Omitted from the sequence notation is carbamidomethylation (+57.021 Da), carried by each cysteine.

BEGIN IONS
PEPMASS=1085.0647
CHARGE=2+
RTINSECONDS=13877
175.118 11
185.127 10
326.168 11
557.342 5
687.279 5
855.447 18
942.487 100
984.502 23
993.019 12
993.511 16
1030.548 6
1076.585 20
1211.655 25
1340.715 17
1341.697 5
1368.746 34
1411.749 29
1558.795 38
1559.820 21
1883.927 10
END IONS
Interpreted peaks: y1+ = 175.12 | y7+ = 855.45 | y8+ = 984.50 | y10+ = 1211.66 | y11+ = 1340.72 | y12+ = 1411.75 | y13+ = 1558.80 | y16++ = 942.49 | y17++ = 993.02 | b2+ = 185.13 | PEV internal = 326.17
Best candidate: ALTPEVFAEKVEAEMVHLR
Conf.: probable, 90%
Elemental formula: C97H157N25O29S; Monoisotopic mass: 2168.1300 Da; Precursor error: -7.0 ppm; Matched intensity: 71%; Bond coverage: 9 of 18; From protein: Sulphite reductase hemoprotein, beta subunit (cysI, Q88KB9)

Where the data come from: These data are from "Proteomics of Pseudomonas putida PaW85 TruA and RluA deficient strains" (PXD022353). The sample analysed here came from Pseudomonas putida KT2440. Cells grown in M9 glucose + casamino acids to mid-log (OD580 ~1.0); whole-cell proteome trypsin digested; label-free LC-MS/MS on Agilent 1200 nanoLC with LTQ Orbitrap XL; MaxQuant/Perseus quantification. Experimental condition: strain: PaW85 (KT2440 isogenic); material: whole cells; genotype: rluA deletion; medium: M9 glucose + casamino acids; time: mid-log phase. Proteolytic enzyme: trypsin. Analysis was carried out on LTQ Orbitrap XL.